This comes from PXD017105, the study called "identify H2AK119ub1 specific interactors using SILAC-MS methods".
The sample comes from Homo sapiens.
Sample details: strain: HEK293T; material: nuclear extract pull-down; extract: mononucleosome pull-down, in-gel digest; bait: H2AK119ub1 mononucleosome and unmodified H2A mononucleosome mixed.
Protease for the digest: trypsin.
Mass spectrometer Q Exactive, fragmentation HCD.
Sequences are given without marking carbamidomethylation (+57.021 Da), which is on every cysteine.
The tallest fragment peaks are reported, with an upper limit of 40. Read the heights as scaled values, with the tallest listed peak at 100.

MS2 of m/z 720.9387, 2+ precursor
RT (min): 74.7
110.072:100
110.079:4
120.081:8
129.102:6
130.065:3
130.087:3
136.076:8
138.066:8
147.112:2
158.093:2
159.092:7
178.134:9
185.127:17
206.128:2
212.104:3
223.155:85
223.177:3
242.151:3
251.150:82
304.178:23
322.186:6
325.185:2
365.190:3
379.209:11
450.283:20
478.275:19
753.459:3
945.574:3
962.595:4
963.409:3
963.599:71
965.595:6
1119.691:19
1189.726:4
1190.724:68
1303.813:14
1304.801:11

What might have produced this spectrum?
HLAGVPLIGWVLR(+10)
ID confidence: 99%

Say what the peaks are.
110.07 = imm. H, 159.09 = imm. W, 185.13 = y1, 223.16 = a2, 242.15 = internal LAG, 251.15 = b2, 304.18 = b3-H2O, 322.19 = b3, 325.19 = internal AGVP, 379.21 = b4, 450.28 = a5, 478.28 = b5, 753.46 = y6, 963.60 = y8, 1119.69 = y10, 1190.72 = y11, 1303.81 = y12